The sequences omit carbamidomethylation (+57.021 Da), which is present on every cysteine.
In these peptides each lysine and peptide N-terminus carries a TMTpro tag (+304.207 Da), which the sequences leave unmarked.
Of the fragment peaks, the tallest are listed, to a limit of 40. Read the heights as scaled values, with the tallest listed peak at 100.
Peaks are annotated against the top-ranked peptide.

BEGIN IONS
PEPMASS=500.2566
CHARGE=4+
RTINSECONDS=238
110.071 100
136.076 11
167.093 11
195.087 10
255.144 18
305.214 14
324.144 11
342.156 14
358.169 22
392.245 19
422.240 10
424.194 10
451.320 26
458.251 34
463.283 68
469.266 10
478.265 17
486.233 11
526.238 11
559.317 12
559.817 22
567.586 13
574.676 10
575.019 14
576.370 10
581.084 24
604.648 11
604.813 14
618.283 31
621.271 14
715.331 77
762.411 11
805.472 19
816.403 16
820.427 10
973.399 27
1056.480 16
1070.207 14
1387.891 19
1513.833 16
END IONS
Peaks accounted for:
Imm-H: 110.07
internal HG-CO: 167.09
internal HG: 195.09
y2-NH3: 255.14
tag ion: 305.21
internal HGF: 342.16
y5++: 358.17
b1: 392.25
internal QTHG: 424.19
y3: 458.25
b2: 463.28
b3: 576.37
y4: 618.28
y5: 715.33
b5: 805.47
y8: 1056.48
Leading candidate: SALQTHGFHPCWPR
Probability correct: 0.99
Modifications: only the fixed ones | Formula: C84[13C]7H133N25[15N]2O22S | Monoisotopic mass: 1997.0015 Da | Mass error: -2.1 ppm | Bonds covered: 8 of 13 | From protein: Ectonucleoside triphosphate diphosphohydrolase 2 (ENTPD2, Q9Y5L3) | Location: 255-268 | Taxon: Homo sapiens | Measured neutral mass: 1996.997 Da | Termini: one end was not made by the enzyme

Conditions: The sample is from Homo sapiens. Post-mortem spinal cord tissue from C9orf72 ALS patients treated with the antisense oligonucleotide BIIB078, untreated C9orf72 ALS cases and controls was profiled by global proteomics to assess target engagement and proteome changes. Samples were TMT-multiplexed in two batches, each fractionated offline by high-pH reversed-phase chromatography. Sample details: run type: fraction series; material: spinal cord tissue; extract: high-pH reversed-phase peptide fraction; fraction: 06. Proteolytic enzyme: trypsin. MS/MS on Orbitrap Astral, fragmentation by HCD.